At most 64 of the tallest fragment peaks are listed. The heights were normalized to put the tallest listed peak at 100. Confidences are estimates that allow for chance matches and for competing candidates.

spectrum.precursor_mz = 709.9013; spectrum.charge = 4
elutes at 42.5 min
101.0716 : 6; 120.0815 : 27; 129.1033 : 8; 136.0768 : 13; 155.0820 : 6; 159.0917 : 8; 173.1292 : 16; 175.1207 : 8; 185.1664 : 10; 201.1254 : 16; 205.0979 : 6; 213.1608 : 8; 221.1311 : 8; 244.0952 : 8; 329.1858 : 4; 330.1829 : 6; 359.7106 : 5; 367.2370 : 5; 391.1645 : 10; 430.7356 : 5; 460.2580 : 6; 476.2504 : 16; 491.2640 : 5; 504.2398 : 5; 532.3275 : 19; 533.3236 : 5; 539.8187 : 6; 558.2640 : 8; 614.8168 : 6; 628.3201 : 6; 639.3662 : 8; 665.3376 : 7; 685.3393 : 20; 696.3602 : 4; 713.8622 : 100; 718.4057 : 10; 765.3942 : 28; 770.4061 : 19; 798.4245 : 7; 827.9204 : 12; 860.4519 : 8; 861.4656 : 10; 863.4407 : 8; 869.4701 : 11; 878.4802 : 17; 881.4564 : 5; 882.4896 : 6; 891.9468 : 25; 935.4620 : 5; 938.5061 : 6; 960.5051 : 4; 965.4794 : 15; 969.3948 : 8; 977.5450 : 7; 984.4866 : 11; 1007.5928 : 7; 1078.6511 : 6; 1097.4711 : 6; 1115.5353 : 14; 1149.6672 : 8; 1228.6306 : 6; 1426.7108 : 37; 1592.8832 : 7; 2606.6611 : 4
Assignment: VLVLREPAEAAQLSDPGLVLGTFGEVR
Certainty: fairly high, 90%
Not ruled out: n/a
PTMs: none
Precursor error: +9.4 ppm
From protein: Molybdopterin-guanine dinucleotide biosynthesis protein MobB (C3Y92_14780, A0A4P6HQI0)
Residues whose order the peaks leave open: V1-L2, V3-E9, L13-D15, P16-L18, G21-F23, G24-V26
Ion assignments: Q immonium (101.0716); F immonium (120.0815); y1+ (175.1207); a2+ (185.1664); b2+ (213.1608); int. QLS (329.1858); int. PGLV (367.2370); y8-H2O++ (430.7356); y4+ (460.2580); b10++ (539.8187); b12++ (639.3662); y7+ (765.3942); y8+ (878.4802); y9+ (977.5450); b9+ (1007.5928); b11+ (1149.6672); b15+ (1592.8832)
Likely interfering peptide: VTFGADIPTLMDALGHSTQR, 3+, precursor 710.70. Ions: b2+ (201.1254); b5+ (476.2504); y5+ (628.3201); y6+ (685.3393); y7+ (798.4245); y9+ (984.4866); y10+ (1115.5353); y13+ (1426.7108)

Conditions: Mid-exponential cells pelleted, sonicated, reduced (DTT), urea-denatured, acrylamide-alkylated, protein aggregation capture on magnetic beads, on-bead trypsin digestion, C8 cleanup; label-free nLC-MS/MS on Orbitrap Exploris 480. Recorded for this sample: material: cells; genotype: wild type; treatment: electron donor: methanol; dose: 20 mM; medium: sulfate basal medium with cobalt and vitamin B12; time: mid-exponential phase. Digested with trypsin. Recorded with HCD fragmentation (instrument: Orbitrap Exploris 480).